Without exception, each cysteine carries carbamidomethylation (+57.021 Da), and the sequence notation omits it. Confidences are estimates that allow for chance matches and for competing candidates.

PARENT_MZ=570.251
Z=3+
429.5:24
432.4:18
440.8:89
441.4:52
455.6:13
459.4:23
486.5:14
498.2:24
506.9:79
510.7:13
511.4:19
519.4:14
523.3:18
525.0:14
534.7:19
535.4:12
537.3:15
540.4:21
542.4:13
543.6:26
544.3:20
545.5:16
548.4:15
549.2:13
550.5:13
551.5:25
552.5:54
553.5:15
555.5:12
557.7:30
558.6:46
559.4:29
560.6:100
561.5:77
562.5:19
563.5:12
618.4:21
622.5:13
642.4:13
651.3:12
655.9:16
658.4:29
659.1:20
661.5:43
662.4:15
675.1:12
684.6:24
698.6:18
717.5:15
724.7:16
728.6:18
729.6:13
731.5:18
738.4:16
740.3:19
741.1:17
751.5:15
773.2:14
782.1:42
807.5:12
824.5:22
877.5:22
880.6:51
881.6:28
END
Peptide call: CNDKGYFYYHVDK 98%
Monoisotopic mass: 1707.7351 Da | Bond coverage: 8 of 12 | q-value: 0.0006 | Neutral mass: 1707.731 Da | Residues the ladder does not order: C1-D3, K4-Y6
Peak assignments: 440.8 [y10^3+], 486.5 [y7^2+], 498.2 [y4], 525.0 [b8^2+], 661.5 [y5], 662.4 [y5 isotope], 675.1 [b10^2+], 724.7 [b11^2+], 738.4 [b6], 782.1 [b12^2+], 824.5 [y6]

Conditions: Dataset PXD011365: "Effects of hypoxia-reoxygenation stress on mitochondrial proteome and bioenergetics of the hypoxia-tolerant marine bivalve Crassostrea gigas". Sampled organism(s): Magallana gigas. Recorded for this sample: material: gill mitochondria; extract: phosphoprotein-enriched mitochondrial proteins. Digest: trypsin. The fragment scans are low resolution (about ±0.5 m/z).